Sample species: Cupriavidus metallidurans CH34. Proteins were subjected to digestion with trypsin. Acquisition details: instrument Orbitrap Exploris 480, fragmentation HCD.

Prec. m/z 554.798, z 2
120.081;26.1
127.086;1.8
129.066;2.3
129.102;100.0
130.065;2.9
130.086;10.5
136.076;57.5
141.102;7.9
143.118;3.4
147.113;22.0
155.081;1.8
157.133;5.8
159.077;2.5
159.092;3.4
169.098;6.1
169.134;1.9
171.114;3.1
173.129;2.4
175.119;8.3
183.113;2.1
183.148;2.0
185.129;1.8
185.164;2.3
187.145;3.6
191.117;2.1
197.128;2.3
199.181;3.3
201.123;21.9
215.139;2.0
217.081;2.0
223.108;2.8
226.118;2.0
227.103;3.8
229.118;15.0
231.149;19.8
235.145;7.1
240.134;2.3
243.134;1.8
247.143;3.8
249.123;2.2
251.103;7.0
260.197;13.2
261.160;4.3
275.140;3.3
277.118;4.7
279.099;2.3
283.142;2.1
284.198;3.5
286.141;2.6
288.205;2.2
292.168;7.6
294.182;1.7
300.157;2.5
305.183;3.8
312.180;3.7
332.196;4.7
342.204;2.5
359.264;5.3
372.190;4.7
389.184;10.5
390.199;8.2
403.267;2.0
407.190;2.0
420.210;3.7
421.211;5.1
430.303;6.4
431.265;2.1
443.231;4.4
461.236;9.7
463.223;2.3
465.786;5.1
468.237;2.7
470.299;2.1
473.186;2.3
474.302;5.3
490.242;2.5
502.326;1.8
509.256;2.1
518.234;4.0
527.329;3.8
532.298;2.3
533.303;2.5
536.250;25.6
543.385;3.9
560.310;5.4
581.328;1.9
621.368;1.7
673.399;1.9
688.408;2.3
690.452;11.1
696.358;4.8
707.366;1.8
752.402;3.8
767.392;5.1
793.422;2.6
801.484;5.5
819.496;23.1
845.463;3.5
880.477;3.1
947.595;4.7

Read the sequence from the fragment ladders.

The precursor ion at m/z 554.798 carries charge 2+, so its neutral mass is 1107.581 Da.

With water plus a proton (19.018) as the starting point, the y ladder from the C-terminus reads:
y1 147.113: +128.095 = K
y3 305.183: +158.070 = a gap that may be A + S, or G + T (this step gives no order)
y4 420.210: +115.027 = D
y5 533.303: +113.093 = L/I
y6 696.358: +163.055 = Y
y7 767.392: +71.034 = A
y8 880.477: +113.085 = L/I
Whole peptide (MH+) minus the last y ion: 228.11 = a gap that may be D + L/I, or E + V, or M + P (this step gives no order)

Series: b; read from: N-terminus; start: a proton (1.007):
b2 229.118: +228.111 = a gap that may be D + L/I, or E + V, or M + P (this step gives no order)
b3 342.204: +113.086 = L/I

The steps fix [228.111]LAYLD[158.070]K, where a mass stands for residues that they leave open. L stands for leucine or isoleucine, which have the same mass.

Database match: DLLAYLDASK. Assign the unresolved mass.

228.111 Da is DL, whose residues add up to 228.111.
158.070 Da is AS, whose residues add up to 158.069.
Its calculated mass is 1107.581 Da, and the precursor gives 1107.581.

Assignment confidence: confident, 99%
Fragment ions: 147.113 = y1, 305.183 = y3, 420.210 = y4, 533.303 = y5, 696.358 = y6, 767.392 = y7, 880.477 = y8, 229.118 = b2, 342.204 = b3, 129.102 = y1-18, 130.086 = y1-17, 201.123 = a2, 300.157 = internal LDA, 463.223 = internal AYLD, 136.076 = Imm-Y